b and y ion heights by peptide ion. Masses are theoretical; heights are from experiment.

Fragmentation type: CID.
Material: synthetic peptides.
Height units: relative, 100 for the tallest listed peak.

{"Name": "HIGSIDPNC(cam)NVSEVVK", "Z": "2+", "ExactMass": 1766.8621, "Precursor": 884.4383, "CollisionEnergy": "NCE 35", "mz": [251.150, 308.172, 345.250, 395.204, 474.292, 508.288, 561.324, 573.285, 604.280, 623.315, 630.798, 660.393, 712.317, 720.367, 761.851, 774.436, 811.386, 815.909, 834.410, 934.466, 994.441, 1048.509, 1108.484, 1145.562, 1207.552, 1260.589, 1294.584, 1373.673, 1423.627, 1460.705, 1517.726, 1522.695, 1621.764, 1630.811], "intensity": [4, 1, 2, 3, 1, 5, 6, 1, 6, 64, 2, 2, 5, 1, 10, 3, 4, 5, 2, 2, 2, 2, 2, 100, 8, 22, 2, 4, 5, 3, 38, 7, 5, 2], "label": ["b2", "b3", "y3", "b4", "y4", "b5", "y5", "y10++", "b11++", "b6", "y11++", "y6", "b13++", "b7", "b14++", "y7", "b15++", "y15++", "b8", "y8", "b9", "y9", "b10", "y10", "b11", "y11", "b12", "y12", "b13", "y13", "y14", "b14", "b15", "y15"]}

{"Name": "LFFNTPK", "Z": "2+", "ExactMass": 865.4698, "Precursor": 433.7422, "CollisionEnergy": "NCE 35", "mz": [244.166, 261.160, 345.213, 377.200, 408.228, 459.256, 606.325, 753.393], "intensity": [2, 32, 1, 2, 2, 5, 100, 9], "label": ["y2", "b2", "y3", "y6++", "b3", "y4", "y5", "y6"]}

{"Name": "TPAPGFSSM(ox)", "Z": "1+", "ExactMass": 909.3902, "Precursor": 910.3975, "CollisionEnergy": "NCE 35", "mz": [340.117, 487.186, 544.207, 571.287, 641.260, 658.320, 712.297, 745.352, 809.350], "intensity": [1, 3, 2, 4, 100, 4, 29, 9, 3], "label": ["y3", "y4", "y5", "b6", "y6", "b7", "y7", "b8", "y8"]}

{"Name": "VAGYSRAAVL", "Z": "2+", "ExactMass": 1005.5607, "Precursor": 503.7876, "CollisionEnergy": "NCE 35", "mz": [171.113, 228.134, 231.170, 302.207, 317.669, 353.188, 373.245, 388.706, 390.224, 391.198, 418.735, 438.240, 454.253, 478.230, 529.346, 616.378, 634.331, 705.368, 776.405, 779.441, 836.462, 875.473, 907.500], "intensity": [18, 7, 22, 2, 1, 3, 6, 34, 5, 14, 13, 100, 19, 5, 5, 41, 7, 14, 96, 9, 85, 46, 10], "label": ["b2", "b3", "y2", "y3", "b6++", "b7++", "y4", "b8++", "y7++", "b4", "y8++", "b9++", "y9++", "b5", "y5", "y6", "b6", "b7", "b8", "y7", "y8", "b9", "y9"]}

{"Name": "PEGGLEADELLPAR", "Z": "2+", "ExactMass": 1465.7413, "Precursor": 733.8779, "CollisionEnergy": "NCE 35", "mz": [227.103, 284.124, 341.146, 343.209, 407.227, 442.745, 454.230, 456.293, 507.267, 563.809, 569.377, 583.272, 592.320, 620.830, 654.309, 685.352, 698.420, 769.336, 813.446, 884.484, 898.379, 1011.463, 1013.526, 1124.547, 1126.610, 1183.632, 1240.653, 1292.637, 1369.696], "intensity": [11, 9, 8, 100, 4, 4, 21, 49, 4, 4, 32, 40, 6, 9, 21, 9, 57, 34, 45, 83, 19, 32, 81, 75, 15, 13, 60, 11, 6], "label": ["b2", "b3", "b4", "y3", "y7++", "y8++", "b5", "y4", "y9++", "y10++", "y5", "b6", "y11++", "y12++", "b7", "y13++", "y6", "b8", "y7", "y8", "b9", "b10", "y9", "b11", "y10", "y11", "y12", "b13", "y13"]}

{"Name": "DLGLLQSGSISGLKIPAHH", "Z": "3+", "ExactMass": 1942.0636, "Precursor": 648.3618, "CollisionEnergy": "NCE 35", "mz": [229.118, 286.140, 287.658, 399.224, 408.248, 436.759, 461.226, 480.275, 512.308, 536.817, 574.310, 580.333, 608.844, 640.366, 652.359, 685.388, 702.405, 716.389, 727.398, 741.930, 772.931, 784.420, 790.456, 815.489, 825.975, 829.473, 857.984, 871.452, 872.510, 894.504, 914.526, 959.542, 984.536], "intensity": [8, 24, 2, 23, 1, 4, 8, 5, 27, 4, 7, 10, 40, 2, 21, 4, 4, 68, 11, 6, 100, 4, 2, 5, 4, 19, 100, 4, 4, 8, 2, 1, 1], "label": ["b2", "b3", "y5++", "b4", "y7++", "y8++", "y4", "y9++", "b5", "y10++", "y5", "y11++", "y12++", "b6", "y13++", "b14++", "y6", "y14++", "b7", "b15++", "y15++", "b8", "b16++", "y7", "b17++", "y16++", "y17++", "b9", "y8", "b18++", "y18++", "y9", "b10"]}

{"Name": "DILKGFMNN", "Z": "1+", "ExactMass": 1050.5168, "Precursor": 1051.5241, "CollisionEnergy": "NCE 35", "mz": [342.202, 378.144, 470.297, 525.213, 527.319, 582.234, 674.387, 710.329, 805.428, 823.413, 919.471, 936.497], "intensity": [8, 3, 9, 1, 16, 11, 60, 100, 60, 76, 83, 57], "label": ["b3", "y3", "b4", "y4", "b5", "y5", "b6", "y6", "b7", "y7", "b8", "y8"]}

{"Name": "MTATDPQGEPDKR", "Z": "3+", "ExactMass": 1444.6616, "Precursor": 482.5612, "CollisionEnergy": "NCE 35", "mz": [152.111, 233.095, 303.214, 304.133, 463.738, 520.207, 521.252, 607.294, 657.818, 1143.462], "intensity": [1, 10, 5, 1, 26, 3, 3, 100, 60, 1], "label": ["y2++", "b2", "y2", "b3", "y8++", "b5", "y9++", "y11++", "y12++", "b11"]}

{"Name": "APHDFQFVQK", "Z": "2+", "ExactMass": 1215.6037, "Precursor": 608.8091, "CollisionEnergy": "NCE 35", "mz": [524.764, 573.291, 796.435, 911.462, 942.447, 1048.521], "intensity": [100, 2, 3, 4, 1, 1], "label": ["y8++", "y9++", "y6", "y7", "b8", "y8"]}

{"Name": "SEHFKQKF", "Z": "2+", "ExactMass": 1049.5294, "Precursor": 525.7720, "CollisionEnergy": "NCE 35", "mz": [166.086, 217.082, 275.671, 294.181, 315.156, 354.141, 417.735, 422.240, 443.233, 482.256, 501.209, 550.335, 629.304, 697.403, 757.363, 834.462, 885.458], "intensity": [1, 3, 2, 6, 22, 14, 76, 5, 100, 33, 14, 12, 10, 21, 10, 11, 2], "label": ["y1", "b2", "y4++", "y2", "b5++", "b3", "y6++", "y3", "b7++", "y7++", "b4", "y4", "b5", "y5", "b6", "y6", "b7"]}

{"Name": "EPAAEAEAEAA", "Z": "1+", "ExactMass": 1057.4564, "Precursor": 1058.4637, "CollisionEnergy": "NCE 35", "mz": [369.177, 498.219, 569.257, 690.294, 698.299, 761.331, 769.336, 898.379, 969.416], "intensity": [5, 1, 14, 1, 5, 2, 36, 9, 100], "label": ["b4", "b5", "b6", "y7", "b7", "y8", "b8", "b9", "b10"]}